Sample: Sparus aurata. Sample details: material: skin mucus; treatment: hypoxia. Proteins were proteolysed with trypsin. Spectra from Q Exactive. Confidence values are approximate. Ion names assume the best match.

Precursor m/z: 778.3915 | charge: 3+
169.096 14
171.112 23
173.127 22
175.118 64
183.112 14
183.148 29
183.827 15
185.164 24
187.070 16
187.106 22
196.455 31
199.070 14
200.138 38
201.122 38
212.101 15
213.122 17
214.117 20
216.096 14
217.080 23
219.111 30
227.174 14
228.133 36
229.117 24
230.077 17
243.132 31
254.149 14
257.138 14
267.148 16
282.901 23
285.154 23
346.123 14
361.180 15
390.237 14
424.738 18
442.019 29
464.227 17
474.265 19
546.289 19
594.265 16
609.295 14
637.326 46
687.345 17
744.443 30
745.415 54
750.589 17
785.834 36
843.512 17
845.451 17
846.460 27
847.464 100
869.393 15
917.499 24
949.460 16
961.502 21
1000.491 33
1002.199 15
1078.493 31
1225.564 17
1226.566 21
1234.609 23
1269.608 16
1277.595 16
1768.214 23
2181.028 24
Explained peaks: 171.112 [b_2], 175.118 [y_1], 361.180 [y_3], 390.237 [internal-LYL], 474.265 [y_4], 637.326 [y_5], 847.464 [y_7], 949.460 [b_8], 961.502 [y_8], 1078.493 [b_9], 1225.564 [b_10], 1226.566 [b_10 M+1]
Best match: LGLYHSMFEFFNPLYLADR
Estimated confidence: 90%
PTMs: none
Monoisotopic mass: 2332.1351 Da
Precursor error: +7.5 ppm
Matched intensity: 25%
Cleavages seen: 10 of 18
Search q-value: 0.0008